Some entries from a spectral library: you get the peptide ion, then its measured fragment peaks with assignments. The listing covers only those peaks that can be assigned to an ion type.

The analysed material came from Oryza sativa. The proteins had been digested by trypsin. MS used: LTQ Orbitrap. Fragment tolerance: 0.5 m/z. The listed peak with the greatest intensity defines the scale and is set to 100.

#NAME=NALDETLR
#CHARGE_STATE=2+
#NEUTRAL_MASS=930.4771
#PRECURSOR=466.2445
> 158.1 / 9.6 [a2 or y1-NH3]
> 175.3 / 2.3 [y1]
> 186.1 / 16.5 [b2]
> 288.3 / 3.6 [y2]
> 299.2 / 36.0 [b3]
> 389.3 / 7.4 [y3]
> 414.2 / 5.0 [b4]
> 457.5 / 35.4 [precursor-H2O^2+]
> 518.4 / 13.7 [y4]
> 543.2 / 2.5 [b5]
> 615.3 / 4.3 [y5-H2O]
> 633.4 / 89.6 [y5]
> 728.3 / 3.0 [y6-H2O]
> 746.4 / 100.0 [y6]
> 817.5 / 2.0 [y7]
How sure: 0.99

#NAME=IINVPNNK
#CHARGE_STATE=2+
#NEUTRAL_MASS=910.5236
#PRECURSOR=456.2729
> 199.1 / 8.9 [a2]
> 227.1 / 15.6 [b2]
> 341.3 / 4.8 [b3]
> 440.1 / 21.9 [b4]
> 472.3 / 43.2 [y4]
> 571.3 / 10.6 [y5]
> 685.3 / 100.0 [y6]
How sure: 0.99